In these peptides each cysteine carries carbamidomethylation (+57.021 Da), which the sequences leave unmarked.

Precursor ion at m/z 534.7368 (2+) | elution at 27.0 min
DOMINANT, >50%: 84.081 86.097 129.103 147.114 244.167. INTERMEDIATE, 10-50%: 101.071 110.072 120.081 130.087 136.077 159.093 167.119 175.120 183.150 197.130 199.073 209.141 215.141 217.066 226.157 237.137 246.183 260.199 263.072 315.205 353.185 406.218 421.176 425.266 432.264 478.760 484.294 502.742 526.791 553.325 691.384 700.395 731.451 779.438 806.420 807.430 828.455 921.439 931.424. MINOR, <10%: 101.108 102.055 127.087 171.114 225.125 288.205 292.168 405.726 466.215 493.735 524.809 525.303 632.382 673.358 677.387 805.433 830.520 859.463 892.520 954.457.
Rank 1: M[+15.9949]DDGTTWVK, 0.99
PTMs: oxidation on M1 | Monoisotopic mass: 1067.4594 Da | Precursor error: -0.3 ppm | Matched intensity: 35% | Stretches of unproven order: G4-T6
Matched peaks: 84.081 imm(K-17) | 101.108 imm(K) | 129.103 y1-18 | 130.087 y1-17 | 147.114 y1 | 159.093 imm(W) | 199.073 b2-64 | 246.183 y2 | 263.072 b2 | 432.264 y3 | 502.742 precursor-64^2+ | 691.384 y6 | 921.439 y8

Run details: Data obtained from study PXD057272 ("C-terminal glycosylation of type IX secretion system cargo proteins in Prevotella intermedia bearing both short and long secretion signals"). Species of origin: Prevotella intermedia ATCC 25611 = DSM 20706. The proteins were cleaved with trypsin. The mass spectrometer used for acquisition was Orbitrap Fusion Lumos.